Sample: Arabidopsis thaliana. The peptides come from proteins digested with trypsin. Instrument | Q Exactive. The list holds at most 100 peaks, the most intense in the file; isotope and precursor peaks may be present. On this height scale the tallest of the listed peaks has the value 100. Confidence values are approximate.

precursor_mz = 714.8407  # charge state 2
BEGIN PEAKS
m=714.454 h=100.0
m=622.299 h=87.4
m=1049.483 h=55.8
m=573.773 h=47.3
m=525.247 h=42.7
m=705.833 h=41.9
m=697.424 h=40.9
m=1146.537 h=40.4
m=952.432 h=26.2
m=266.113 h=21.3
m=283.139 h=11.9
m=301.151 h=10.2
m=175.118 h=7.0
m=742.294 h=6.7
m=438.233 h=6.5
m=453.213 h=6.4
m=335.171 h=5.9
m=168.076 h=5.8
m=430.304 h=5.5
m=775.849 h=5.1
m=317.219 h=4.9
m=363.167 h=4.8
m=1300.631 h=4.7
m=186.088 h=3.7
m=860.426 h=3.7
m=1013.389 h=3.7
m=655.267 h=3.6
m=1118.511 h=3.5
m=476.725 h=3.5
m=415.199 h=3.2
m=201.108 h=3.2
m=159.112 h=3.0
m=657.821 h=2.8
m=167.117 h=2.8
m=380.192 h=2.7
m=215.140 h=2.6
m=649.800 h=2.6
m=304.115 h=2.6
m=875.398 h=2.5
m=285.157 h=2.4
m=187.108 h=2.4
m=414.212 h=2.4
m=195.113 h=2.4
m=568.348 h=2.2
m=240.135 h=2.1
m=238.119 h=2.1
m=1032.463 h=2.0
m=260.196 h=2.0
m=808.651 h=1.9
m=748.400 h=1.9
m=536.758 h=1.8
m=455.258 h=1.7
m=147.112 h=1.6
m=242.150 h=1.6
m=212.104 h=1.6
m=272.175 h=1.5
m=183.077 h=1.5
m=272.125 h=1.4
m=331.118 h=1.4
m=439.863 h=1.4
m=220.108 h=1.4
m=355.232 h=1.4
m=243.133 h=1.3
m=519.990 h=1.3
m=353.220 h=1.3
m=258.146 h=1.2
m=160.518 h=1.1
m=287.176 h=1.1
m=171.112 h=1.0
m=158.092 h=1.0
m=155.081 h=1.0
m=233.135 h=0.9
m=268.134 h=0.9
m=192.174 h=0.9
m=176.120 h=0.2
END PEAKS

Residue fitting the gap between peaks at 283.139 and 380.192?
The residue mass of proline (P) is 97.053, which matches the gap of 97.053.

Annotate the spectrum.
155.081 internal GP; 158.092 a2; 167.117 internal PP-CO; 168.076 b2-H2O; 175.118 y1; 176.120 y1 iso1; 186.088 b2; 195.113 internal PP; 266.113 b3-NH3; 283.139 b3; 363.167 b4-NH3; 380.192 b4; 453.213 y3; 476.725 y8++; 525.247 y9++; 573.773 y10++; 622.299 y11++; 655.267 y5; 705.833 parent-H2O++; 742.294 y6; 952.432 y8; 1032.463 y9-NH3; 1049.483 y9; 1146.537 y10

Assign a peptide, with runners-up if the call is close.
QGPPPPISSDYDR (confidence 0.99)

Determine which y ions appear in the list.
y1, y3, y5, y6, y8, y9, y10 and y11.

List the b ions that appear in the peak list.
b2, b3 and b4.